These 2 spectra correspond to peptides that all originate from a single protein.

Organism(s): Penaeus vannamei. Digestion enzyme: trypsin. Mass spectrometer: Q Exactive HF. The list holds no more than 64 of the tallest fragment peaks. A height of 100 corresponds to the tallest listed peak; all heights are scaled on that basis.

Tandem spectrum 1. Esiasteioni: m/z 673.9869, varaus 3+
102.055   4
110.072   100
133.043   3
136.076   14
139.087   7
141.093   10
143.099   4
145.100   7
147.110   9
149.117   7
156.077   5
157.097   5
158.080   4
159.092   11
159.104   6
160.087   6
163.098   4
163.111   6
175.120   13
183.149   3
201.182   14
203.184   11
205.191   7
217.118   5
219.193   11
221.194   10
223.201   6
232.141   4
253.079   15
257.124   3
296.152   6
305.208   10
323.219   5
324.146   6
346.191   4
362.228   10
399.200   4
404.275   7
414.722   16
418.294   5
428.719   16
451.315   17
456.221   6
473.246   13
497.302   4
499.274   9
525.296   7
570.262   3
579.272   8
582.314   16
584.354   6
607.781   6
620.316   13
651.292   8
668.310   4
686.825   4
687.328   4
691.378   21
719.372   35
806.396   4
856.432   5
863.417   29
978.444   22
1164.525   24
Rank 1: (+304.21)-GYGHHWDGWFGPSGR [0.99]
Annotated peaks: 110.072 is imm H, 136.076 is imm Y, 159.092 is imm W, 160.087 is y3++, 175.120 is y1, 232.141 is y2, 296.152 is internal HW-CO, 324.146 is internal HW, 362.228 is b1, 399.200 is y4-NH3, 428.719 is b5++, 456.221 is y5-NH3, 473.246 is y5, 497.302 is a2, 525.296 is b2, 570.262 is b7-H2O++, 579.272 is b7++, 582.314 is b3, 607.781 is b8++, 620.316 is y6, 651.292 is y11++, 668.310 is precursor-NH3+++, 691.378 is a4, 719.372 is b4, 806.396 is y7, 856.432 is b5, 863.417 is y8, 978.444 is y9, 1164.525 is y10

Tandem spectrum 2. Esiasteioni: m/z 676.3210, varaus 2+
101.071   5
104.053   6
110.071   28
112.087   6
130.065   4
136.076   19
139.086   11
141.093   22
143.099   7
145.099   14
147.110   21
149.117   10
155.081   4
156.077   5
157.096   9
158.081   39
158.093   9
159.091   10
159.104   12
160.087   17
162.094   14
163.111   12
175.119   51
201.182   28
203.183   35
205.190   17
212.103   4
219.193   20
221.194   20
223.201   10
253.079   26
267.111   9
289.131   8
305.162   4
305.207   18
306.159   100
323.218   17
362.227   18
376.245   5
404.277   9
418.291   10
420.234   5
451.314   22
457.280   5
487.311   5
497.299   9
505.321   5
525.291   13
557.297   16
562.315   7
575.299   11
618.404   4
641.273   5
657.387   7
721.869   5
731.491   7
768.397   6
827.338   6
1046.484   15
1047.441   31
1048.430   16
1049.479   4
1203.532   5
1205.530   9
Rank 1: (+304.21)-GYWGYDMR [0.99]
Annotated peaks: 104.053 is imm M, 112.087 is imm R-NH3, 136.076 is imm Y, 158.093 is y1-NH3, 159.091 is imm W, 175.119 is y1, 289.131 is y2-NH3, 306.159 is y2, 362.227 is b1, 497.299 is a2, 525.291 is b2, 641.273 is y5, 768.397 is b4, 827.338 is y6, 1046.484 is b6

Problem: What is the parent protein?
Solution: Putative arylsulfatase B (C7M84_019351, A0A3R7LZ14).

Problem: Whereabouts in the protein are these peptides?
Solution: GYWGYDMR (164-171), GYGHHWDGWFGPSGR (400-414).

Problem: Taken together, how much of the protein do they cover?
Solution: 4% coverage, from 23 of 570 residues.